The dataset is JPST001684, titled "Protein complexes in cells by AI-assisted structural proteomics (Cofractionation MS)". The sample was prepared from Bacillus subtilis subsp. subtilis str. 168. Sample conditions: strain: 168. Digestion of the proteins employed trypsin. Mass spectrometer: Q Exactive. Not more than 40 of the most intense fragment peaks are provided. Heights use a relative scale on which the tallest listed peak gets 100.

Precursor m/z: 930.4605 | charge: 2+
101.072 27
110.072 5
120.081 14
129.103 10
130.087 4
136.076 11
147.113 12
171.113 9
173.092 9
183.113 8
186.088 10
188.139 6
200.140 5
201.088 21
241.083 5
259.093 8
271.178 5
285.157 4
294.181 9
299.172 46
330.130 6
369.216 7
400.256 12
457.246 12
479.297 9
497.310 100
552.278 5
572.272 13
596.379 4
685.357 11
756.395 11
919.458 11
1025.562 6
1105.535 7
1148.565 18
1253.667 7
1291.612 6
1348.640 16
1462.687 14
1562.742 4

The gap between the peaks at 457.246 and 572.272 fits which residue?
The peaks are 115.026 apart, matching aspartate (D) with residue mass 115.027.

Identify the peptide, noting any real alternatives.
LGQVNGE[+14.0157]TQYALDYFK 0.90

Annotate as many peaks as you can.
imm(Q) 101.072
imm(F) 120.081
y1-H2O 129.103
y1-NH3 130.087
imm(Y) 136.076
y1 147.113
b2 171.113
GE[+14.0157]-CO internal 173.092
GQ internal 186.088
GE[+14.0157] internal 201.088
a3 271.178
GQV internal 285.157
y2 294.181
b3 299.172
y3 457.246
b6-NH3 552.278
y4 572.272
y5 685.357
y6 756.395
y7 919.458
y9 1148.565
y10 1291.612
y11 1348.640
y12 1462.687

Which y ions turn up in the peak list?
y1, y2, y3, y4, y5, y6, y7, y9, y10, y11 and y12.

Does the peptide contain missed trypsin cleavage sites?
Missed sites: 0.

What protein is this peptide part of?
Manganese-dependent inorganic pyrophosphatase (ppaC, P37487), residues 39 to 54.

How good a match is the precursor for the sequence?
That is an error of -2.0 ppm, since the calculated m/z is 930.4623.